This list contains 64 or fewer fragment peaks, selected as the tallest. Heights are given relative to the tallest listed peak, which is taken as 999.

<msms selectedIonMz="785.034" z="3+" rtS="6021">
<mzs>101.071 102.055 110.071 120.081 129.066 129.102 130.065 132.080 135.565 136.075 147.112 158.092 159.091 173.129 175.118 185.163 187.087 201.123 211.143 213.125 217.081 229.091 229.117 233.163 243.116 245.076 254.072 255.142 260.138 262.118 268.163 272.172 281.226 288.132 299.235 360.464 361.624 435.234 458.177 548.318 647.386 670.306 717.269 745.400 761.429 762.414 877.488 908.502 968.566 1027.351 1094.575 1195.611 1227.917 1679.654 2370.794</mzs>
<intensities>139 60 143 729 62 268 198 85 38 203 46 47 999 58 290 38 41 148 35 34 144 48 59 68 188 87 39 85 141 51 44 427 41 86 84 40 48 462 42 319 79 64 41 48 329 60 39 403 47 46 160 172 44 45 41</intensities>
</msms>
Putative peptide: DEGGNQQDEAITWFNVIYPR as its M+1 isotope
Probability: 0.70
Could also be: DEGGN(deam)QQDEAITWFNVIYPR (0.10); DEGGNQQ(deam)DEAITWFNVIYPR (0.05); DEGGNQ(deam)QDEAITWFNVIYPR (0.05)
Observed mass: 2352.080 Da (M+1 peak)
Fragment ions, assuming the first:
101.071	imm Q
102.055	imm E
120.081	imm F
136.075	imm Y
158.092	y1-NH3
159.091	imm W
175.118	y1
217.081	a2
229.091	GGN internal
245.076	b2
255.142	y2-NH3
260.138	TW-CO internal
262.118	FN internal
272.172	y2
288.132	TW internal
435.234	y3
548.318	y4
647.386	y5
761.429	y6
908.502	y7
1027.351	b10-NH3
1094.575	y8

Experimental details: In terms of species, the sample is from Homo sapiens. Sample conditions: material: colon tissue; method: LC-MS/MS, Q Exactive HF. Digestion protease: trypsin. Fragmentation technique: HCD.